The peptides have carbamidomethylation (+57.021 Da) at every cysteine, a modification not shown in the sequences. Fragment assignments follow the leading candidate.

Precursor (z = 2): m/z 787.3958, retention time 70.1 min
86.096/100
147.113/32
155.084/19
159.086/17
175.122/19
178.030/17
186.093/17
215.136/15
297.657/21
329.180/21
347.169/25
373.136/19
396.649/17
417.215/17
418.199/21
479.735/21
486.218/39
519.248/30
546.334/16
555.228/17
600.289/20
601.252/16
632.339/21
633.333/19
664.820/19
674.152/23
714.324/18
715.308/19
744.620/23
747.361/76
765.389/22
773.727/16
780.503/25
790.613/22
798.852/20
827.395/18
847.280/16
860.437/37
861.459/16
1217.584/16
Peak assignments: Imm-L/I = 86.096, y7+ = 747.361, b5+ = 486.218, y8+ = 860.437, y5+ = 519.248, y3+ = 347.169, y4+ = 418.199, y6+ = 632.339, y11-H2O++ = 600.289, internal-GGEE = 373.136, y12-H2O++ = 664.820, y1+ = 175.122, b7+ = 714.324, b6+ = 601.252, y11+ = 1217.584, internal-LT = 215.136
Top candidate: IGGEEDLIDLTAGDR 0.99
Mods: none | Monoisotopic mass: 1572.7631 Da | Error: +8.8 ppm | Explained intensity: 51% | Bonds covered: 10 of 14 | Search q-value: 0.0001 | Protein match: Replication factor A (rpaC, I3R4G5) | Protein's organism: Haloferax mediterranei | Measured neutral mass: 1572.777 Da

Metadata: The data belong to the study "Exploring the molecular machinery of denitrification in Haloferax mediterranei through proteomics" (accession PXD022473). Sample organism: Haloferax mediterranei ATCC 33500. The study characterises the membrane proteome of the haloarchaeon Haloferax mediterranei grown anaerobically with nitrate (denitrifying conditions). Membranes were solubilised with Triton X-100 into micelles, which were enriched for denitrification enzymes by two anion-exchange chromatography steps, and the crude extract and eluates were analysed by LC-MS/MS. Sample details: strain: R-4 (ATCC 33500); material: membrane fraction (detergent micelles); genotype: wild type; treatment: anaerobic with 50 mM nitrate (denitrifying); time: 6 days anaerobic incubation; medium: 20% salt water with 0.5% yeast extract; extract: Triton X-100 solubilised membrane proteins; method: reversed-phase peptide LC, positive ESI QTOF, Auto MS/MS. The protease here was trypsin. The method of fragmentation was CID.